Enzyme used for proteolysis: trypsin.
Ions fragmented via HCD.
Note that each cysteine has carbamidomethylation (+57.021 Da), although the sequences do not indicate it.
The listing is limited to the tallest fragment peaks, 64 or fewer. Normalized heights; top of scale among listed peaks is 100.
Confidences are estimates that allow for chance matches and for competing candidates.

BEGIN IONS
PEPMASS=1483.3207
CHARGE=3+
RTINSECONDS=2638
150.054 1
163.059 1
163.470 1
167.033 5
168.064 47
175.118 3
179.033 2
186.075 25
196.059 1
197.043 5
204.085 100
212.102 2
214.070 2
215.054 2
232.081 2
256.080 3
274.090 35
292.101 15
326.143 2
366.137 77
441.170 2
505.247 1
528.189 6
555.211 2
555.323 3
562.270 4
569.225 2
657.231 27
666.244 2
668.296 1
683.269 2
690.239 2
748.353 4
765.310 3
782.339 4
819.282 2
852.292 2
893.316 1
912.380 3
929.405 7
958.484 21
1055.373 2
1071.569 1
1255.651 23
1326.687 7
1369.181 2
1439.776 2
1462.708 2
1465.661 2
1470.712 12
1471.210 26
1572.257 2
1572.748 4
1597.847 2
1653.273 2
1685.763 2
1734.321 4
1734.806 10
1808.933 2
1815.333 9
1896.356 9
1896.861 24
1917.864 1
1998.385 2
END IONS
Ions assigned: 175.12 [y1 +R], 505.25 [y4 +GSW], 562.27 [y5 +G], 748.35 [y6 +W], 958.48 [y8 +PI], 1071.57 [y9 +I], 1255.65 [y11 +PS], 1326.69 [y12 +A], 1439.78 [y13 +L], 1597.85 [y15 +GT], 1808.93 [y17 +PN], 212.10 [b2 +NP], 326.14 [b3 +N], 555.21 [b5 +ND], 683.27 [b6 +Q], 782.34 [b7 +V], 929.41 [b8 +F], 666.24 [b6-NH3], 765.31 [b7-NH3], 912.38 [b8-NH3], 1465.66 [b14-NH3], 168.06 [oxonium HexNAc-2H2O], 186.08 [oxonium HexNAc-H2O], 204.09 [oxonium HexNAc], 274.09 [oxonium NeuAc-H2O], 292.10 [oxonium NeuAc], 366.14 [oxonium HexHexNAc], 528.19 [oxonium Hex2HexNAc], 657.23 [oxonium HexHexNAcNeuAc], 1369.18 [Y0 2+], 1470.71 [Y1 2+], 1572.26 [Y2 2+], 1653.27 [Y3 2+], 1815.33 [Y5 2+], 441.17 [int(PNND)], 569.23 [int(PNNDQ)], 668.30 [int(PNNDQV)], 1471.21 [Y1 2+ 13C], 1572.75 [Y2 2+ 13C]
Peptide matches:
- NPNNDQVFPN[Glycan:HexNAc3Hex5NeuAc1]GTLAPSIPIWGGSWR (confidence 0.90)
Share of listed intensity explained: 85%
Bonds covered: 16 of 24
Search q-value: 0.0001
Residues whose order the peaks leave open: N1-P2, N4-D5, P9-N10, G11-T12, P15-S16, P18-I19, G22-W24